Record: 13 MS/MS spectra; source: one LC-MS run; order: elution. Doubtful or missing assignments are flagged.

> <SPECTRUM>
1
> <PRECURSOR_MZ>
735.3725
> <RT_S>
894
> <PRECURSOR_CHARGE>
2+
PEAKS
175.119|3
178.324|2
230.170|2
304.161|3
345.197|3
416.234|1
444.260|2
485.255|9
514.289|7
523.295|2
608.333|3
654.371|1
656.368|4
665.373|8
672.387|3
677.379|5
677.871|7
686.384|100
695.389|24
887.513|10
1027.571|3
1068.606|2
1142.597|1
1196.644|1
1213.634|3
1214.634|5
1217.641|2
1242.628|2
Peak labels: p-H3PO4++ 686.384; y5 887.513; b3-H3PO4 485.255; y7-H3PO4++ 514.289; b1 345.197; y2 304.161; y7-H3PO4 1027.571; y1 175.119; tag ion 230.170; y5++ 444.260; b6-H3PO4 1068.606; b2 416.234
Likeliest peptide: (+229.16)-DAS(+79.97)PK(+229.16)EER
Estimated confidence: 99%
Molecular formula: C53[13C]8H103N14[15N]2O23P
Precursor error: -1.6 ppm
Intensity explained: 67%
Backbone bonds with an ion: 5 of 7
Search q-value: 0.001
From protein: Probable ATP-dependent RNA helicase DDX23 (Ddx23, D3Z0M9)
Species: Mus musculus

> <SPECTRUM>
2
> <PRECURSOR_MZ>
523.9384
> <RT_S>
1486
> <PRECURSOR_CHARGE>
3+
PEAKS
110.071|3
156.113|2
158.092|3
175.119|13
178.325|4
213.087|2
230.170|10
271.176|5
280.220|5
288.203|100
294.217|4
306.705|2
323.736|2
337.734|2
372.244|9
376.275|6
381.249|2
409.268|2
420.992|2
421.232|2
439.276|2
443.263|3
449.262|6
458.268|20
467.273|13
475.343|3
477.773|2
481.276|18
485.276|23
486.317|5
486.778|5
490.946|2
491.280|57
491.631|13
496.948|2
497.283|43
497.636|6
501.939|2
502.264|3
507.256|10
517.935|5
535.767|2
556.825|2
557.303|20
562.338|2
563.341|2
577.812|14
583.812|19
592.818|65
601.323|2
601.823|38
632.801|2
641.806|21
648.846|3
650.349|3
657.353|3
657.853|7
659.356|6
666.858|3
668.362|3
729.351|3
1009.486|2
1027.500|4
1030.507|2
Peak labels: y2 288.203; b8-H3PO4++ 592.818; p-H3PO4+++ 491.280; b8++ 641.806; b5-H3PO4++ 458.268; y5 557.303; y1 175.119; b5++ 507.256; tag ion 230.170; b3-H3PO4++ 372.244; b6-H3PO4++ 486.778; p-H2O+++ 517.935; y2-NH3 271.176; b1++ 294.217; y7 729.351; y1-NH3 158.092; b2++ 337.734; internal-PD 213.087; b6++ 535.767; b8-H2O++ 632.801; b3++ 421.232
Likeliest peptide: (+229.16)-K(+229.16)SS(+79.97)GDGPDLR
Estimated confidence: 90%
Competing matches: (+229.16)-K(+229.16)S(+79.97)SGDGPDLR, 5%
Molecular formula: C57[13C]8H111N16[15N]2O24P
Precursor error: -2.0 ppm
Intensity explained: 55%
Backbone bonds with an ion: 7 of 9
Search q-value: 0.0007
From protein: Nitric oxide synthase 1 (Nos1, Q9Z0J4)
Species: Mus musculus

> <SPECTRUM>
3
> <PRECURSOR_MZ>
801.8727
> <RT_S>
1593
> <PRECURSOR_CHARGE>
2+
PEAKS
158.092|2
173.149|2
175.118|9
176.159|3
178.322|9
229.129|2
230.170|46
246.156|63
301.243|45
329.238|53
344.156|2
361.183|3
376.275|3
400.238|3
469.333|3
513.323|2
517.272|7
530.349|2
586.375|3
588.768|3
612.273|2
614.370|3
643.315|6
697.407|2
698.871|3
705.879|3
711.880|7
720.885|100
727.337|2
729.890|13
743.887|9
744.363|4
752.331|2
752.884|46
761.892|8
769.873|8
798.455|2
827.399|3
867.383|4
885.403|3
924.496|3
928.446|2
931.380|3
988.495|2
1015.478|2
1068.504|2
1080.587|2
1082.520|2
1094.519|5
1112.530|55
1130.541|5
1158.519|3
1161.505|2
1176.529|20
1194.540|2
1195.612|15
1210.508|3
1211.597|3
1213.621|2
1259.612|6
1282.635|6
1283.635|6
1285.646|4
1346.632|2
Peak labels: y2 246.156; b1 329.238; p-H3PO4++ 752.884; tag ion 230.170; a1 301.243; y12-H3PO4 1176.529; y1 175.118; p-CH4SO++ 769.873; y5 517.272; y7-H3PO4 643.315; b11-H3PO4 1259.612; y8-H3PO4 744.363; b4 614.370; y3 361.183; y12-H3PO4++ 588.768; y12-CH4SO 1210.508; a4 586.375; y2-NH3 229.129; y1-NH3 158.092; b5-CH4SO 697.407; b6-CH4SO 798.455; b3 513.323; b8-H3PO4 988.495; y3-NH3 344.156
Likeliest peptide: (+229.16)-VPSTM(+15.99)TGS(+79.97)GVDAR
Estimated confidence: 85%
Competing matches: (+229.16)-VPSTM(+15.99)T(+79.97)GSGVDAR, 10%
Molecular formula: C59[13C]4H109N17[15N]O26PS
Precursor error: -0.9 ppm
Intensity explained: 52%
Backbone bonds with an ion: 7 of 12
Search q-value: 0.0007
From protein: Autophagy-related protein 9A (Atg9a, Q68FE2)
Species: Mus musculus

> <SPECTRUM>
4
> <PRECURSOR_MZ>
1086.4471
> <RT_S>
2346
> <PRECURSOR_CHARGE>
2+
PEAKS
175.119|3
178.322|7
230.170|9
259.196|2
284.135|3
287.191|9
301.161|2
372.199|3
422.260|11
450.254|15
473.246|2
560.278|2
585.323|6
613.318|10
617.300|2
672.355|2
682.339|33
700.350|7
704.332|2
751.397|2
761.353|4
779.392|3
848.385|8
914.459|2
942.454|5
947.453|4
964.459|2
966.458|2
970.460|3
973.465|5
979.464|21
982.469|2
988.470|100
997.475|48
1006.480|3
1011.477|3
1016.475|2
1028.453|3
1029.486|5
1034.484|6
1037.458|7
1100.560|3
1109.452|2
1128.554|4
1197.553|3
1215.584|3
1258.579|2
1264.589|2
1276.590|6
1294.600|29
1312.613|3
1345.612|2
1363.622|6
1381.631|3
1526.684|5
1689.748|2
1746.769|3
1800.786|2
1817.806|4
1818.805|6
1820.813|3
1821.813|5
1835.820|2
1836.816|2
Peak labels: b4-H3PO4 682.339; y14-H3PO4 1294.600; b2 450.254; a2 422.260; b3 613.318; b1 287.191; tag ion 230.170; y10-H3PO4 848.385; p-H3PO4++ 1037.458; a3 585.323; y12-H3PO4 1034.484; b6-H3PO4 942.454; b7-H3PO4 1029.486; b8-H3PO4 1128.554; y11-H3PO4 947.453; y9-H3PO4 761.353; y1 175.119; b5-H3PO4 779.392; y13-H3PO4 1197.553; b9-H3PO4 1215.584; y4-H3PO4 372.199; y3-H3PO4 301.161; y7-H3PO4 617.300; a1 259.196; y5-H3PO4 473.246; b7-H2O 1109.452; y8-H3PO4 704.332; y6-H3PO4 560.278
Likeliest peptide: (+229.16)-GYYS(+79.97)PYSVSGSGSTAGS(+79.97)R
Estimated confidence: 95%
Molecular formula: C84[13C]4H133N22[15N]O37P2
Precursor error: -0.7 ppm
Intensity explained: 41%
Backbone bonds with an ion: 4 of 17
From protein: Plectin (Plec, Q9QXS1)
Species: Mus musculus

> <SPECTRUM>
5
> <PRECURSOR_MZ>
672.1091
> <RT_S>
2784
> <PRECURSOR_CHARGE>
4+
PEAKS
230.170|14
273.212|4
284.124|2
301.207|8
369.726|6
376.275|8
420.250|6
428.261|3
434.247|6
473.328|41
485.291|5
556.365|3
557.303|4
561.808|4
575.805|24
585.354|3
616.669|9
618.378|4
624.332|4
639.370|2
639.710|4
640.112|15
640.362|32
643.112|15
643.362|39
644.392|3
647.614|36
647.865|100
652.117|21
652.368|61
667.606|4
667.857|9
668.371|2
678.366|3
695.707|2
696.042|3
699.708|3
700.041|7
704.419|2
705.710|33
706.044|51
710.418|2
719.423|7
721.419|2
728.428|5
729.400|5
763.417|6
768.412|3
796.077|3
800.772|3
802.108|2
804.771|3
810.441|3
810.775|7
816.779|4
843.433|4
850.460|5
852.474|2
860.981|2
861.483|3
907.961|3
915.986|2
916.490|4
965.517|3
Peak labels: p-H3PO4++++ 13C 647.865; y2 473.328; p-H3PO4++++ 647.614; b9++ 575.805; tag ion 230.170; p-NH3++++ 667.857; b15+++ 616.669; y1 376.275; b1 301.207; y11-H3PO4++ 719.423; b5++ 369.726; b6++ 434.247; b12++ 729.400; b6-NH3 850.460; b3 485.291; p-H2O++++ 667.606; a1 273.212; b15-NH3++ 13C 916.490; b10++ 624.332; y3-H3PO4 556.365; y11++ 768.412; y14-H3PO4++ 13C 861.483; b15-NH3++ 915.986; y14-H3PO4++ 860.981; internal-EPG 284.124; b5-NH3 721.419
Likeliest peptide: (+229.16)-APSPREPGEPPLFSRPST(+79.97)PK(+229.16)
Estimated confidence: 65%
Competing matches: (+229.16)-APSPREPGEPPLFS(+79.97)RPSTPK(+229.16), 15%; (+229.16)-APSPREPGEPPLFSRPS(+79.97)TPK(+229.16), 15%
From protein: Striated muscle-specific serine/threonine-protein kinase (Speg, Q62407)
Species: Mus musculus

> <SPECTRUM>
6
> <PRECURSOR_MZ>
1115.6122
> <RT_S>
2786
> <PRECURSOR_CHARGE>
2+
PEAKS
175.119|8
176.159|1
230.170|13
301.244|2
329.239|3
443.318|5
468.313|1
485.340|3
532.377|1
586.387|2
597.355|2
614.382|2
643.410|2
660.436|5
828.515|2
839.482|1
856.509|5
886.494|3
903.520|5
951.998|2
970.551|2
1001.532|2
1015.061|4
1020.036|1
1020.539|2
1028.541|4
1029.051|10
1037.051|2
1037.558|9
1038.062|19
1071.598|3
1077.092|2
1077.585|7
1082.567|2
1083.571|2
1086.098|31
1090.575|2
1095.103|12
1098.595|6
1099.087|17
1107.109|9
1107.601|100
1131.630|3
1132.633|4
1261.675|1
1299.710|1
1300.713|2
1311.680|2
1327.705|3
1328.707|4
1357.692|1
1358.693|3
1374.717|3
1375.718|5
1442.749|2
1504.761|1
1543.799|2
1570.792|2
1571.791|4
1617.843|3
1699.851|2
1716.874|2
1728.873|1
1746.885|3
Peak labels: tag ion 230.170; p-NH3++ 1107.109; y1 175.119; y3 660.436; y5 903.520; b5 856.509; y9 13C 1375.718; y7 13C 1132.633; b9 13C 1328.707; y7 1131.630; y9 1374.717; b1 329.239; b2 485.340; b9 1327.705; y5-NH3 886.494; b3 614.382; a1 301.244; b13-NH3++ 13C 1020.539; a5 828.515; b3-NH3 597.355; a3 586.387; a9 13C 1300.713; b7-NH3 13C 1083.571; y3-NH3 643.410; b11 1570.792; b6 970.551; b7-NH3 1082.567; y12-NH3 1728.873; y2 532.377; a9 1299.710; b5-NH3 839.482; b2-NH3 468.313; b13-NH3++ 1020.036; y9-NH3 1357.692
Likeliest peptide: (+229.16)-VRELENEVENEQK(+229.16)R
Estimated confidence: 99%
Molecular formula: C88[13C]8H162N26[15N]2O32
Precursor error: -0.9 ppm
Intensity explained: 29%
Backbone bonds with an ion: 10 of 13
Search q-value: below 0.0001
From protein: Myosin-4 (Myh4, Q5SX39)
Species: Mus musculus

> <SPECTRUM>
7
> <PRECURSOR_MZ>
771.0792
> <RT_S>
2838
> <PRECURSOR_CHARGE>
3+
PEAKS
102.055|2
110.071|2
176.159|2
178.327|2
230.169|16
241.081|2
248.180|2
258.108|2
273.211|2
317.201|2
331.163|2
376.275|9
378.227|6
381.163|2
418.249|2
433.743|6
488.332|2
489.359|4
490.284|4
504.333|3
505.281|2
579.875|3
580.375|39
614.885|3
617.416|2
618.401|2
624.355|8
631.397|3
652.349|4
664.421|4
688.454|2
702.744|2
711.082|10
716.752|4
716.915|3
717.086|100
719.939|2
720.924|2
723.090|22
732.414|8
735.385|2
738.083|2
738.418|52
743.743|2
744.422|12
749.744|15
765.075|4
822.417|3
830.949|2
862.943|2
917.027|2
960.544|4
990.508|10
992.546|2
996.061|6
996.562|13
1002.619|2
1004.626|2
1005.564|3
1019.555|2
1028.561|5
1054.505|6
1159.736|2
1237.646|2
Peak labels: p-H3PO4+++ 738.418; y6++ 580.375; tag ion 230.169; p-CH4SO+++ 749.744; y1 376.275; a4 624.355; b8-H3PO4 1054.505; b4 652.349; p-H2O+++ 765.075; y8-H3PO4++ 664.421; y2 489.359; y7-H3PO4++ 614.885; b6-CH4SO 822.417; b1 317.201; y3 618.401; b3 505.281; b2 418.249; b5-CH4SO 735.385; Imm-E 102.055; y6 1159.736; y4++ 488.332; b12-H3PO4++ 862.943
Likeliest peptide: (+229.16)-STSFM(+15.99)SVS(+79.97)PSK(+229.16)EIK(+229.16)
Estimated confidence: 99%
Molecular formula: C90[13C]12H171N19[15N]3O33PS
Precursor error: +0.3 ppm
Intensity explained: 41%
Backbone bonds with an ion: 9 of 13
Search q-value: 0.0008

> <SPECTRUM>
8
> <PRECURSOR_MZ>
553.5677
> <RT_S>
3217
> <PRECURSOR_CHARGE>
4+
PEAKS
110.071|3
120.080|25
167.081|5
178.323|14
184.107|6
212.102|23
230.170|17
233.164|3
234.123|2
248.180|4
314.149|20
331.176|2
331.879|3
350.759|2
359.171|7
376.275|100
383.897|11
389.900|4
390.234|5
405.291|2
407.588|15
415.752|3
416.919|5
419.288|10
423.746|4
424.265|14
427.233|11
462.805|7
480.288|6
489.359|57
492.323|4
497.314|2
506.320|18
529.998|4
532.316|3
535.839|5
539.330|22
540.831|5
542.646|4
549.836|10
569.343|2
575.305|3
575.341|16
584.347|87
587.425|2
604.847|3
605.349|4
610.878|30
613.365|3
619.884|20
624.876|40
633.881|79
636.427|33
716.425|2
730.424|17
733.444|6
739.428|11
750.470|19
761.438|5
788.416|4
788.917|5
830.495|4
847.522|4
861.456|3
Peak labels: y1 376.275; b7-H3PO4++ 584.347; b8-H3PO4++ 633.881; y2 489.359; y3 636.427; Imm-F 120.080; internal-PN 212.102; y4 750.470; b5++ 506.320; tag ion 230.170; y5++ 424.265; b10-H3PO4++ 739.428; b6++ 549.836; b3++ 419.288; internal-PNF 359.171; b4++ 462.805; y4-NH3 733.444; internal-PN-CO 184.107; b10++ 13C 788.917; b6-H2O++ 540.831; y5-NH3 830.495; y5 847.522; b10++ 788.416; Imm-H 110.071; y5-NH3++ 415.752; b1 587.425; b2++ 350.759; b5-H2O++ 497.314
Likeliest peptide: (+229.16)-K(+229.16)LHSSSS(+79.97)VPNFLK(+229.16)
Estimated confidence: 50%
Competing matches: (+229.16)-K(+229.16)LHSSS(+79.97)SVPNFLK(+229.16), 30%; (+229.16)-K(+229.16)LHSS(+79.97)SSVPNFLK(+229.16), 15%
From protein: TBC1 domain family member 1 (Tbc1d1, Q60949)
Species: Mus musculus

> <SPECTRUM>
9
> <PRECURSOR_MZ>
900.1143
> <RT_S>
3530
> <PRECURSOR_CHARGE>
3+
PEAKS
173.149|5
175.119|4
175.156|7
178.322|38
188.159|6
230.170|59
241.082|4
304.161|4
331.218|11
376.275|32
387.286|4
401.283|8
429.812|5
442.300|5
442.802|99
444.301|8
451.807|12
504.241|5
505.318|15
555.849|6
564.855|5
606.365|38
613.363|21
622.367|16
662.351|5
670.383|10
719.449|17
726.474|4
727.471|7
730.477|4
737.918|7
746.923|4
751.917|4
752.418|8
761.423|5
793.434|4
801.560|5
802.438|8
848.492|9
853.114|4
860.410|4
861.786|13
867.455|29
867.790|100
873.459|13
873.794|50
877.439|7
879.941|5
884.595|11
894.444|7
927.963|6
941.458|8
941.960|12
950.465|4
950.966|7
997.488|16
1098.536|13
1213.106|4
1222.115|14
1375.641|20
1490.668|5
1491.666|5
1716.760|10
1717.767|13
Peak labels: b4-H3PO4++ 442.802; tag ion 230.170; y3 606.365; y1 376.275; p-H3PO4+++ 867.455; b7-H3PO4++ 613.363; y10 1375.641; y4 719.449; y6 997.488; y2 505.318; y13 13C 1717.767; y7 1098.536; b13-H3PO4++ 13C 941.960; b1 331.218; b4-H3PO4 884.595; y13 1716.760; b9-H3PO4++ 670.383; y5 848.492; b3++ 401.283; b2 444.301; b11-H3PO4++ 802.438; b13-H3PO4++ 941.458; p-NH3+++ 894.444; b6-H3PO4++ 555.849; b3 801.560; y11 13C 1491.666; b7++ 662.351; y11 1490.668; b10-H3PO4++ 751.917
Likeliest peptide: (+229.16)-TIK(+229.16)T(+79.97)PEDGGYTC(+45.99)EITEK(+229.16)
Estimated confidence: 99%
Molecular formula: C105[13C]12H192N22[15N]3O40PS2
Precursor error: -1.5 ppm
Intensity explained: 56%
Backbone bonds with an ion: 13 of 16
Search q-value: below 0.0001
From protein: Microtubule-associated protein 1B (Map1b, P14873)
Species: Mus musculus

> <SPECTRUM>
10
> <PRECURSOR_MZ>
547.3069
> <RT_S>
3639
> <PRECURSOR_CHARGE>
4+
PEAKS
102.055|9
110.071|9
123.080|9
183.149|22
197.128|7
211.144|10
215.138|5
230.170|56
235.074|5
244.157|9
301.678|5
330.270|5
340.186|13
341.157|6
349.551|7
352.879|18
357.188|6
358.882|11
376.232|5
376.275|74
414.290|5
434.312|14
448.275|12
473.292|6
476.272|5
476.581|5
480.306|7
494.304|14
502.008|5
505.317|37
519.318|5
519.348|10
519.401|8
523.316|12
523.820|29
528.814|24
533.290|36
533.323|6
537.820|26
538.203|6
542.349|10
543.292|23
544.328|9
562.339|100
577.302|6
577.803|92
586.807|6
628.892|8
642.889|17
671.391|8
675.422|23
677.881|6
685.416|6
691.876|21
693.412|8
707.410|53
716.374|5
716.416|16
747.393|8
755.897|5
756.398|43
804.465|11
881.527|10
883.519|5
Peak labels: y3 562.339; b6-H2O++ 577.803; y1 376.275; tag ion 230.170; b9-H3PO4++ 707.410; b9++ 756.398; y2 505.317; b3-H3PO4 533.290; b6-H3PO4++ 537.820; y4 675.422; b5++ 543.292; internal-PL-CO 183.149; b8++ 691.876; b8-H3PO4++ 642.889; b5-H3PO4++ 494.304; internal-PLE 340.186; y5 804.465; internal-PL 211.144; internal-PK(+229.16)S 542.349; internal-PK(+229.16)SPLE 881.527; y3-H2O 544.328; Imm-E 102.055; y2-H2O++ 244.157; b9-H2O++ 747.393; b6++ 586.807; y10+++ 519.318
Likeliest peptide: (+229.16)-SFS(+79.97)PK(+229.16)SPLELGEK(+229.16)
Estimated confidence: 65%
Competing matches: (+229.16)-S(+79.97)FSPK(+229.16)SPLELGEK(+229.16), 35%
From protein: NGFI-A-binding protein 2 (Nab2, Q61127)
Species: Mus musculus

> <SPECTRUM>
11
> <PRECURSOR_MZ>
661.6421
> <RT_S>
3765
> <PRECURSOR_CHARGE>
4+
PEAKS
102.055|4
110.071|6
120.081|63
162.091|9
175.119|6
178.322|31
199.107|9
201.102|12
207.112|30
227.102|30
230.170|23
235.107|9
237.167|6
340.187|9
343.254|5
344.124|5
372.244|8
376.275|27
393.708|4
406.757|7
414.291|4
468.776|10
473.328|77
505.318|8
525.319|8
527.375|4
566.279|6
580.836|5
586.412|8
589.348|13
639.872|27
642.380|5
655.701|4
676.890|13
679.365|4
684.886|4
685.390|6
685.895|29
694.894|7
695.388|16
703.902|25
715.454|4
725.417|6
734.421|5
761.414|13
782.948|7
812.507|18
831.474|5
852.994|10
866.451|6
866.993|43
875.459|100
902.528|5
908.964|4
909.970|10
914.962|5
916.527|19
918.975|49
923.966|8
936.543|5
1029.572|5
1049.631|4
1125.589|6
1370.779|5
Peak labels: y2 473.328; b14++ 866.993; b10++ 685.895; y1 376.275; tag ion 230.170; b15++ 916.527; y5 812.507; b10-H2O++ 676.890; internal-PEI 340.187; y3 586.412; y5++ 406.757; b12++ 782.948; b11-H2O++ 725.417; y2++ 237.167; b13++ 831.474; b9++ 642.380; b1 343.254; b17++ 1029.572; b11++ 734.421; b10 1370.779; b2 414.291; b3 527.375; Imm-E 102.055; y4 715.454
Likeliest peptide: (+229.16)-IAIITQREESPPPAVPEIPK(+229.16)
Estimated confidence: 99%
Molecular formula: C115[13C]8H205N27[15N]2O34
Precursor error: -0.8 ppm
Intensity explained: 36%
Backbone bonds with an ion: 14 of 19
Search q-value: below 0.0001
From protein: Titin (Ttn, A2ASS6)
Species: Mus musculus

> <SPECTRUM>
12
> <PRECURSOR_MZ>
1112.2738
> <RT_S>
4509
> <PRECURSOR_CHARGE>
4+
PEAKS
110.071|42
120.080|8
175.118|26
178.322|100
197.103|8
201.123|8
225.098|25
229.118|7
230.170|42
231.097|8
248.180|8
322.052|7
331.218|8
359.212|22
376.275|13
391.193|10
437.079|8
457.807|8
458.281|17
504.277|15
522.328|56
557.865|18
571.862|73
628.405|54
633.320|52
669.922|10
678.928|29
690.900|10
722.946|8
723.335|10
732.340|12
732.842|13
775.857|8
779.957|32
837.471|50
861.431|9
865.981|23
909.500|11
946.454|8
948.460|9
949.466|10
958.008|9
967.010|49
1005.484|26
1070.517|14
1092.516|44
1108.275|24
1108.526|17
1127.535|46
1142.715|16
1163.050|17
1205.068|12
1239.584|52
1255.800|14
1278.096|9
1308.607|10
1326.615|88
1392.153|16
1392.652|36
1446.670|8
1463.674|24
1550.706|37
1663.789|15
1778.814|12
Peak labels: y12 1326.615; b6++ 571.862; b5++ 522.328; b7++ 628.405; y5 633.320; y11 1239.584; b11++ 837.471; b14++ 967.010; b17++ 1127.535; y10 1092.516; tag ion 230.170; Imm-H 110.071; y14 1550.706; b22++ 13C 1392.652; b10++ 779.957; b8++ 678.928; y1 175.118; y9 1005.484; internal-SH 225.098; y13 1463.674; b12++ 865.981; b1 359.212; b2 458.281; b18++ 1163.050; b22++ 1392.153; b6 1142.715; y4 504.277; y15 1663.789; b7 1255.800; y13++ 13C 732.842; y16 1778.814; y13++ 732.340; b19-NH3++ 1205.068; b13++ 909.500; y8 13C 949.466; y12-H2O 1308.607; y3 391.193; y13-H2O++ 723.335; b8-H2O++ 669.922; b14-H2O++ 958.008; y8 948.460; y7 861.431; b20++ 1278.096; internal-IS 201.123; internal-TE 231.097; internal-SH-CO 197.103; Imm-F 120.080; b4++ 457.807; y14++ 775.857; a1 331.218; internal-DC(+45.99)GD 437.079; y17++ 946.454; internal-EV 229.118; internal-DC(+45.99)G 322.052
Likeliest peptide: (+229.16)-EVVK(+229.16)EVITSDDGSDC(+45.99)GDATELDISHSFSGSLDELSER
Estimated confidence: 99%
Molecular formula: C179[13C]8H299N45[15N]2O73S2
Precursor error: -2.7 ppm
Intensity explained: 85%
Backbone bonds with an ion: 29 of 36
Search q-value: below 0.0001

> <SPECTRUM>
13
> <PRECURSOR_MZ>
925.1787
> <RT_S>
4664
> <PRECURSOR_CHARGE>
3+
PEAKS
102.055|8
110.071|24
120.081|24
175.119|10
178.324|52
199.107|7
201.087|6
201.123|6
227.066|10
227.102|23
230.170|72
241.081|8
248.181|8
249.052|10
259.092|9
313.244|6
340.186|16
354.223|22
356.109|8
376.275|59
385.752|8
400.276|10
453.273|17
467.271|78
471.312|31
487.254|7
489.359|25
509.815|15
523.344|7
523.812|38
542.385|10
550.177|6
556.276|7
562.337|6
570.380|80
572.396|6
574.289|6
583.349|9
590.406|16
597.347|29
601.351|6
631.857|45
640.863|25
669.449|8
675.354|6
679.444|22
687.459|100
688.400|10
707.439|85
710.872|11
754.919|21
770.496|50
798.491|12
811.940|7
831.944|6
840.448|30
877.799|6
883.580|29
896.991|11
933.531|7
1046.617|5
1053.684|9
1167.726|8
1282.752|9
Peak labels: y4 687.459; b5 707.439; b4 570.380; b7++ 467.271; tag ion 230.170; y1 376.275; y5-H3PO4 770.496; b10-H2O++ 631.857; b8++ 523.812; b3 471.312; b14++ 840.448; y6-H3PO4 883.580; b9++ 597.347; y2 489.359; b10++ 640.863; Imm-H 110.071; Imm-F 120.081; internal-PE 227.102; b5++ 354.223; a5 679.444; b12++ 754.919; y3 590.406; internal-PEL 340.186; b15++ 896.991; b11-H2O++ 688.400; a4 542.385; b2 400.276; y8-H3PO4 1053.684; y10-H3PO4 1282.752; y9-H3PO4 1167.726; y5-H3PO4++ 385.752; y4-H2O 669.449; Imm-E 102.055; b13++ 811.940; internal-PELF 487.254; b7 933.531; internal-PT 199.107; internal-SI 201.123; b14-NH3++ 831.944; y3-H2O 572.396; internal-PELFS 574.289; b8 1046.617
Likeliest peptide: (+229.16)-GIAVHPELFSIDNGLLT(+79.97)PTLK(+229.16)
Estimated confidence: 99%
Molecular formula: C119[13C]8H208N27[15N]2O37P
Precursor error: -3.2 ppm
Intensity explained: 82%
Backbone bonds with an ion: 16 of 20
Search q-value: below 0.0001
From protein: Long-chain-fatty-acid--CoA ligase 1 (Acsl1, P41216)
Species: Mus musculus

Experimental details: Species of origin: Mus musculus. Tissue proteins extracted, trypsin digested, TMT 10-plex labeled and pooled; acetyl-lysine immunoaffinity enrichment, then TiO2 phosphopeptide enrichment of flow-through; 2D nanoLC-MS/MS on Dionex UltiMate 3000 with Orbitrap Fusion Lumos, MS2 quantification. Experimental condition: strain: C57BL/6J; material: quadriceps muscle; extract: TiO2 phosphopeptide enrichment (acetyl-lysine flow-through); sex: female; mixed groups: young, aged, aged + Corylin, pooled reference. Proteins were cut into peptides with trypsin. Note that the instrument was Orbitrap Fusion Lumos.